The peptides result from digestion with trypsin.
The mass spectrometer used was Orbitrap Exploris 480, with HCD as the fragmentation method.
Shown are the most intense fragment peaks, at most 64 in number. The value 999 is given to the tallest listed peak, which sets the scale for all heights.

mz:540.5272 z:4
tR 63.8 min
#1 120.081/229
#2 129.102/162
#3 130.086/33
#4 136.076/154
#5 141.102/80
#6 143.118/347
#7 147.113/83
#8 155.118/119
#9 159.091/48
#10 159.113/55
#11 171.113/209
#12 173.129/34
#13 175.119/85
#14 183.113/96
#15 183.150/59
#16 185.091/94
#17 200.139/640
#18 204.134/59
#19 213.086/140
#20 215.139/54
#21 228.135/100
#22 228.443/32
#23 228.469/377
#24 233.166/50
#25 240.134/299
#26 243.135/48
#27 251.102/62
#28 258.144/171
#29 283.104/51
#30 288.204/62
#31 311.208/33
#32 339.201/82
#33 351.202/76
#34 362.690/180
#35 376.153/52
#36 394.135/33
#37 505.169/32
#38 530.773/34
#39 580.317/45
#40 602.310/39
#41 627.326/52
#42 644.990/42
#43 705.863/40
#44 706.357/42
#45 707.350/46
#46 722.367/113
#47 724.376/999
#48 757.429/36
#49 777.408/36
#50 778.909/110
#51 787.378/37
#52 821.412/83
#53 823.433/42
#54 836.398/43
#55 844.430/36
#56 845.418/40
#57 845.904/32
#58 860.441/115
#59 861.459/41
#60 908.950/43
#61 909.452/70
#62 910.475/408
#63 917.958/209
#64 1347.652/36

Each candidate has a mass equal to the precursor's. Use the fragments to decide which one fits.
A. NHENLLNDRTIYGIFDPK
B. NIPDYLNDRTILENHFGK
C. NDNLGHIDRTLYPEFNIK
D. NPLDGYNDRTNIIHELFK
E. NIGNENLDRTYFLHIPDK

B

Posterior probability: 99%
Labelled peaks: 120.081 [Imm-F], 129.102 [y_1-H2O+], 130.086 [y_1-NH3+], 136.076 [Imm-Y], 147.113 [y_1+], 200.139 [a_2+], 204.134 [y_2+], 228.135 [b_2+], 351.202 [y_3+], 376.153 [int. PDY], 602.310 [y_5+], 705.863 [b_12-H2O++], 706.357 [b_12-NH3++], 722.367 [y_12++], 778.909 [y_13++], 844.430 [y_7+], 860.441 [y_14++], 908.950 [y_15-H2O++], 909.452 [y_15-NH3++], 917.958 [y_15++]